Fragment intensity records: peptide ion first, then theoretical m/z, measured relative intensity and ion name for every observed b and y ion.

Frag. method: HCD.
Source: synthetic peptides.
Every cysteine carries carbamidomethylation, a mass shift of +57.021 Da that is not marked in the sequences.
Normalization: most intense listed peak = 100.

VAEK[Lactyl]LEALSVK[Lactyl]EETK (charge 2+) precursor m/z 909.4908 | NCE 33
(147.113,15) <y1>
(171.113,20) <b2>
(248.160,8) <y2>
(300.155,11) <b3>
(377.203,10) <y3>
(500.271,30) <b4>
(506.246,10) <y4>
(613.356,12) <b5>
(706.362,45) <y5>
(742.398,7) <b6>
(805.430,18) <y6>
(813.435,6) <b7>
(892.462,100) <y7>
(926.519,2) <b8>
(1005.546,51) <y8>
(1076.583,59) <y9>
(1205.626,84) <y10>
(1318.710,63) <y11>
(1518.826,9) <y12>
(1647.869,4) <y13>

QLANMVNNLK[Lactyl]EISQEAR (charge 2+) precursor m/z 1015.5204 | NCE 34
(175.119,88) <y1>
(242.150,52) <b2>
(246.156,19) <y2>
(313.187,25) <b3>
(375.199,14) <y3>
(590.289,59) <y5>
(703.373,27) <y6>
(832.416,53) <y7>
(951.491,13) <y16 2+>
(998.509,33) <b9>
(1032.532,55) <y8>
(1145.616,21) <y9>
(1259.659,39) <y10>
(1373.702,100) <y11>
(1472.770,60) <y12>
(1603.811,20) <y13>
(1717.854,17) <y14>
(1788.891,20) <y15>

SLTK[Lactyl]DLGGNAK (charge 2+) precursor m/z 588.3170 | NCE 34
(147.113,10) <y1>
(201.123,49) <b2>
(218.150,9) <y2>
(302.171,22) <b3>
(332.193,7) <y3>
(389.214,13) <y4>
(437.735,9) <y8 2+>
(446.236,44) <y5>
(479.746,2) <b9 2+>
(488.259,17) <y9 2+>
(502.287,2) <b4>
(544.801,2) <y10 2+>
(559.320,44) <y6>
(617.314,3) <b5>
(674.347,100) <y7>
(730.398,1) <b6>
(874.463,47) <y8>
(958.484,7) <b9>
(975.511,77) <y9>

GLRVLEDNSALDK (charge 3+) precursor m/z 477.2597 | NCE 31
(147.113,100) <y1>
(164.111,3) <b3 2+>
(171.113,31) <b2>
(262.140,46) <y2>
(267.150,8) <y5 2+>
(324.172,5) <y6 2+>
(327.214,19) <b3>
(334.708,2) <b6 2+>
(375.224,46) <y3>
(381.685,4) <y7 2+>
(426.282,25) <b4>
(446.261,56) <y4>
(492.759,4) <b9 2+>
(533.293,32) <y5>
(539.366,49) <b5>
(584.820,2) <b11 2+>
(630.333,15) <y11 2+>
(647.336,29) <y6>
(668.409,28) <b6>
(762.363,22) <y7>
(783.436,19) <b7>
(891.405,9) <y8>
(897.479,7) <b8>

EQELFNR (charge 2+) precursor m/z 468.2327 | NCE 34
(175.119,83) <y1>
(258.108,8) <b2>
(289.162,39) <y2>
(387.151,1) <b3>
(436.230,100) <y3>
(549.314,66) <y4>
(678.357,84) <y5>
(806.416,3) <y6>

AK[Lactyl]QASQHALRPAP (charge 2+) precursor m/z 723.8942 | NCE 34
(116.071,10) <y1>
(187.108,3) <y2>
(272.160,99) <b2>
(284.160,24) <y3>
(381.224,5) <y7 2+>
(400.219,47) <b3>
(440.262,39) <y4>
(471.256,22) <b4>
(488.770,5) <y9 2+>
(524.288,10) <y10 2+>
(553.346,30) <y5>
(558.288,7) <b5>
(582.318,22) <b10 2+>
(588.318,17) <y11 2+>
(624.383,59) <y6>
(630.844,10) <b11 2+>
(666.363,34) <b12 2+>
(686.347,6) <b6>
(688.376,19) <y12 2+>
(761.442,73) <y7>
(823.406,16) <b7>
(889.500,30) <y8>
(894.443,20) <b8>
(976.532,88) <y9>
(1007.527,18) <b9>
(1047.569,100) <y10>
(1163.628,29) <b10>
(1175.628,95) <y11>

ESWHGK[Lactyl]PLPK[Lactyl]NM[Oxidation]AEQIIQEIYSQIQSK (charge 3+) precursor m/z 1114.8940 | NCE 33
(147.113,12) <y1>
(234.145,13) <y2>
(362.203,22) <y3>
(475.287,23) <y4>
(540.220,8) <b4>
(597.242,7) <b5>
(603.346,15) <y5>
(690.378,32) <y6>
(783.375,7) <b12 2+>
(797.358,62) <b6>
(818.893,7) <b13 2+>
(853.441,53) <y7>
(883.414,13) <b14 2+>
(894.410,7) <b7>
(947.444,13) <b15 2+>
(966.525,27) <y8>
(1003.986,13) <b16 2+>
(1007.495,100) <b8>
(1060.528,6) <b17 2+>
(1095.568,30) <y9>
(1223.627,33) <y10>
(1273.662,5) <y21 2+>
(1304.663,16) <b10>
(1336.711,34) <y11>
(1418.706,9) <b11>
(1449.795,14) <y12>
(1565.742,6) <b12>
(1577.853,10) <y13>
(1765.821,4) <b14>
(1777.933,4) <y15>